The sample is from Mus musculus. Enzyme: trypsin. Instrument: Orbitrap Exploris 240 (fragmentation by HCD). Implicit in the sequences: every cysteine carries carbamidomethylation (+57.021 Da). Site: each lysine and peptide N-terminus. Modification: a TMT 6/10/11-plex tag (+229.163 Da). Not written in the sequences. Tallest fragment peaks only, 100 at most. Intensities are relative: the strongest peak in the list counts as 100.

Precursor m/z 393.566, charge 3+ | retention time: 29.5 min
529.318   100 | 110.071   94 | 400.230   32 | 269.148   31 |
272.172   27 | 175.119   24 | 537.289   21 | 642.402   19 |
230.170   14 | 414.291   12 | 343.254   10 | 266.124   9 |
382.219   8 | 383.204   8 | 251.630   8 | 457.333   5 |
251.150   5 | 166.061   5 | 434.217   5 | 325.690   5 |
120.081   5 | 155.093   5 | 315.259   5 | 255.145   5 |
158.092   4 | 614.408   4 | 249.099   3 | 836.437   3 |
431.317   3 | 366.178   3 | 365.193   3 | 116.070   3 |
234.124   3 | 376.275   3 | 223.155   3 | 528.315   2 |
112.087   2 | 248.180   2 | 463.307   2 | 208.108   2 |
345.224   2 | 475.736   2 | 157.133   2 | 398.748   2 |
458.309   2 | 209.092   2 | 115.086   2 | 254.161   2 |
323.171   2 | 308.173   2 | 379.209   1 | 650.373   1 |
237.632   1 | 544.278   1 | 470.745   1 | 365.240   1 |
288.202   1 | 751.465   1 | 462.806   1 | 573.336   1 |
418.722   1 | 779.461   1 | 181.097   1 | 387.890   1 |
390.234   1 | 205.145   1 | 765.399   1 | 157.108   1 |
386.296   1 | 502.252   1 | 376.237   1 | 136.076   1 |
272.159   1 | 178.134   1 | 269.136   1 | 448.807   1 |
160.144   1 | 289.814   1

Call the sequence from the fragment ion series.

The precursor is at m/z 393.566, its charge is 3+, and its neutral mass is 1177.676 Da.

Here is the y series, read from the C-terminus and starting from water plus a proton (19.018):
y1 175.119: +156.101 = R
y2 272.172: +97.053 = P
y3 400.230: +128.058 = Q
y4 537.289: +137.059 = H
y5 650.373: +113.084 = L/I
y6 765.399: +115.026 = D
y7 836.437: +71.038 = A
From the last y ion to the whole peptide (MH+): 342.25 = L/I with the terminal +229.16

b-ion ladder, read starting at the N-terminus, from a single proton (1.007):
b1 343.254: +342.247 = L/I with the terminal +229.16
b2 414.291: +71.037 = A
b3 529.318: +115.027 = D
b4 642.402: +113.084 = L/I
b5 779.461: +137.059 = H
Delta (MH+ - H2O - last b): 381.21 = a stretch of undetermined residues

Result: IADLHQPR, 1177.677 Da (calculated). Telling L from I takes more than these masses.

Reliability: firm
Matched peaks: 175.119 -> y1, 272.172 -> y2, 400.230 -> y3, 537.289 -> y4, 269.148 -> y4++, 650.373 -> y5, 325.690 -> y5++, 765.399 -> y6, 383.204 -> y6++, 836.437 -> y7, 418.722 -> y7++, 343.254 -> b1, 414.291 -> b2, 529.318 -> b3, 642.402 -> b4, 779.461 -> b5, 390.234 -> b5++, 157.108 -> y1-H2O, 158.092 -> y1-NH3, 254.161 -> y2-H2O, 255.145 -> y2-NH3, 382.219 -> y3-H2O, 315.259 -> a1, 386.296 -> a2, 614.408 -> a4, 751.465 -> a5, 387.890 -> prec-NH3+++, 223.155 -> int(LH-CO), 251.150 -> int(LH), 266.124 -> int(HQ), 366.178 -> int(DLH), 379.209 -> int(LHQ), 110.071 -> imm H, 112.087 -> imm R-NH3, 230.170 -> intact tag